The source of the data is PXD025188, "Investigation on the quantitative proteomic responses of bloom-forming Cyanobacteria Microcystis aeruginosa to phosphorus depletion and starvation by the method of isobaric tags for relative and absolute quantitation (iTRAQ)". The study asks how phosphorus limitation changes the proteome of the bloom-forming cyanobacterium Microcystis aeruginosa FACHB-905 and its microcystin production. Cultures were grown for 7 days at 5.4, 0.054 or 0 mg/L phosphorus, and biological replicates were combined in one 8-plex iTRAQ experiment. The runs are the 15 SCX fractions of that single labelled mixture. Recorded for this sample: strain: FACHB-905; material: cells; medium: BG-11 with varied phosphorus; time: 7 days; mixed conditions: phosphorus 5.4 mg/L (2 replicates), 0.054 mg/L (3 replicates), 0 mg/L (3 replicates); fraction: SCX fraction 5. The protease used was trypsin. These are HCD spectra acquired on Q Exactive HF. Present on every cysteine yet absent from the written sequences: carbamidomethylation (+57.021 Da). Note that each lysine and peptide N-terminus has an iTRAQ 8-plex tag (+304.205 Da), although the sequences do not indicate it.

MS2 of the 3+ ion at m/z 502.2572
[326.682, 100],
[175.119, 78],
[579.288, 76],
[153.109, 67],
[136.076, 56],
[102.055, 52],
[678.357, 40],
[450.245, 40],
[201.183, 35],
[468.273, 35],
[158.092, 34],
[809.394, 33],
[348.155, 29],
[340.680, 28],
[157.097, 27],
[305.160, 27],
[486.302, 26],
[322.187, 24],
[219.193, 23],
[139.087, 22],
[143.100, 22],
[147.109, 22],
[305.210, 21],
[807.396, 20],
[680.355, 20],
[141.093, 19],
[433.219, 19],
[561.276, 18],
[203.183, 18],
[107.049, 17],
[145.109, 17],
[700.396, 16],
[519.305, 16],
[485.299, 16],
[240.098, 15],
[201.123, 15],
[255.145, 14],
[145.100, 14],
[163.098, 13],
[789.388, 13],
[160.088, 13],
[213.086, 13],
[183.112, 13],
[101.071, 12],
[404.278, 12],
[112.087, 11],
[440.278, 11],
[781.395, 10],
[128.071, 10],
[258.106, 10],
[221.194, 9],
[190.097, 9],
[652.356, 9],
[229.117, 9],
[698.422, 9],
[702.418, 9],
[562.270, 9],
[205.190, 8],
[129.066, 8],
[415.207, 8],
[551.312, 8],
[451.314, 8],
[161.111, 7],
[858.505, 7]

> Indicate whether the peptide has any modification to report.
Nope.

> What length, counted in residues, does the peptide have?
It contains 9 residues.

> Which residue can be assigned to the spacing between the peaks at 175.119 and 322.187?
The spacing of 147.068 matches phenylalanine (F), whose residue mass is 147.068.

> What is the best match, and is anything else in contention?
YTEEVEQFR
Probability correct: 0.99
Close rivals: nothing close

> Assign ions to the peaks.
{"175.119": "y1", "579.288": "y4", "136.076": "Imm-Y", "102.055": "Imm-E", "678.357": "y5", "450.245": "y3", "468.273": "b1", "158.092": "y1-NH3", "809.394": "b4-H2O", "305.160": "y2-NH3", "322.187": "y2", "305.210": "cleaved tag", "807.396": "y6", "680.355": "b3-H2O", "433.219": "y3-NH3", "561.276": "y4-H2O", "789.388": "y6-H2O", "101.071": "Imm-Q", "112.087": "Imm-R-NH3", "440.278": "a1", "551.312": "b2-H2O"}

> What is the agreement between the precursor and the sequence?
The deviation from the calculated m/z of 502.2577 is -1.0 ppm.